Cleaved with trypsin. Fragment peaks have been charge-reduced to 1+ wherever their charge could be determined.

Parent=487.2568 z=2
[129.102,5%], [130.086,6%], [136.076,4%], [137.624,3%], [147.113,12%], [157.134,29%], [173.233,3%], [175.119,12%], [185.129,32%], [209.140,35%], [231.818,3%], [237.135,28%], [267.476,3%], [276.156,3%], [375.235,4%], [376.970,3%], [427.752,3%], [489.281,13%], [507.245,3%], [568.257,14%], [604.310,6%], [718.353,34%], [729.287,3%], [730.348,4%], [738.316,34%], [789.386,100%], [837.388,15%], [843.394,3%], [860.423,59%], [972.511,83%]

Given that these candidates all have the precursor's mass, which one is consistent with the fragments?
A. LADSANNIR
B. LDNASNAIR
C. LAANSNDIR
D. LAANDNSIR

Select D (LAANDNSIR). Count of matched b and y ions: 4 for A, 2 for B, 6 for C and 8 for D.

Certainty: very strong, 99%
Annotation:
  789.386 y7+
  860.423 y8+
  718.353 y6+
  185.129 b2+
  157.134 a2+
  489.281 y4+
  175.119 y1+
  604.310 y5+
  375.235 y3+
  843.394 y8-NH3+